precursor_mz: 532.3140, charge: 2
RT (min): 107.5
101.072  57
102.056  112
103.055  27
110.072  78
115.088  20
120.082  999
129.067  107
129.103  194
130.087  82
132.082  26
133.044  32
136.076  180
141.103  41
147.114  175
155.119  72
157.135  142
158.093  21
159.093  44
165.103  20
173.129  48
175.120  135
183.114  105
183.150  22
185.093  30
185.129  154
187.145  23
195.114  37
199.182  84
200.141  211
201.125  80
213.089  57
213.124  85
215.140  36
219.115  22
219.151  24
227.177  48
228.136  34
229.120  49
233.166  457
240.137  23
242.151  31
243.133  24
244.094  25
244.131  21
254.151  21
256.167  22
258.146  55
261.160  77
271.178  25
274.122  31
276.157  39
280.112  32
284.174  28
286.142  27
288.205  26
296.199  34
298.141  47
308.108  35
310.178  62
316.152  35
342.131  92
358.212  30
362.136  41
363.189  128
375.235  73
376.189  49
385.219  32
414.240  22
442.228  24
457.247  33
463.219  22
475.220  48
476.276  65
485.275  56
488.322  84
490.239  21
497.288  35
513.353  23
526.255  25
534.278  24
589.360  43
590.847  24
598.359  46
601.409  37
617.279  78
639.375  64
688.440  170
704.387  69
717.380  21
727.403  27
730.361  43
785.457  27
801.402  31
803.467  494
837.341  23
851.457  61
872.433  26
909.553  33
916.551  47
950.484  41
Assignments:
y1	175.120
y2	288.205
y3	375.235
y4	488.322
y5	601.409
y6	688.440
y7	803.467
y8	916.551
b2	261.160
b3	376.189
b4	463.219
y1-17	158.093
y2-17	271.178
y3-17	358.212
y7-18	785.457
a2	233.166
internal IDS-18	298.141
internal IDS	316.152
imm. F	120.082
Shortlist:
1. FIDSLISIR - 99%
PTMs: none
Chemical formula: C49H82N12O14
Theoretical neutral mass: 1062.6073 Da
Matched intensity: 40%
Cleavages seen: 8 of 8
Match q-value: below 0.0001
Protein's organism: Candida albicans
Neutral mass: 1062.613 Da
Stretches of unproven order: none

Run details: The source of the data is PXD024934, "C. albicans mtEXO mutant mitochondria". The specimen is from Candida albicans. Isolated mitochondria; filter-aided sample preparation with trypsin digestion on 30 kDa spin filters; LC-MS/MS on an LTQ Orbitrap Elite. Recorded for this sample: material: isolated mitochondria; extract: FASP trypsin digest. The enzyme used for digestion was trypsin. Recorded with HCD fragmentation (instrument: LTQ Orbitrap Elite).